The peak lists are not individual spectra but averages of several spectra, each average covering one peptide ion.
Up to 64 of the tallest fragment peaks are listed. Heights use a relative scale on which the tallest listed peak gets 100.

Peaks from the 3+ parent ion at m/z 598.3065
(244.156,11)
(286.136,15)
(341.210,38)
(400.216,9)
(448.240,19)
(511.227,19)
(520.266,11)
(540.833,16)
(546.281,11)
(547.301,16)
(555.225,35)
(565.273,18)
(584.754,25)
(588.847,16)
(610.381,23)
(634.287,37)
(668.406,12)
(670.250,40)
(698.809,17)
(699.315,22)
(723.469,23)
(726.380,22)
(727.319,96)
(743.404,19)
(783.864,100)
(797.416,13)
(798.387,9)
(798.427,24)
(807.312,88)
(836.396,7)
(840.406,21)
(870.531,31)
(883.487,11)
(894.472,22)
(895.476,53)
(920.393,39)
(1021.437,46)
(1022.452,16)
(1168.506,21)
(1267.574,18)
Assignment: LLIGEVFTLHDYGC[Carbamidomethyl]R [confident, 99%]
Modified residues: carbamidomethylation on C14
Share of listed intensity explained: 60%
Bonds covered: 11 of 14
Residues whose order the peaks leave open: Y12-R15
Assigned peaks: 286.136 is internal-GEV, 511.227 is y8^2, 555.225 is y4, 584.754 is y9^2, 634.287 is y10^2, 670.250 is y5, 698.809 is y11^2, 699.315 is y11^2+i, 727.319 is y12^2, 783.864 is y13^2, 807.312 is y6, 840.406 is y14^2, 920.393 is y7, 1021.437 is y8, 1022.452 is y8+i, 1168.506 is y9, 1267.574 is y10

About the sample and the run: Organism(s): Zea mays. The peptide ions were fragmented by CID.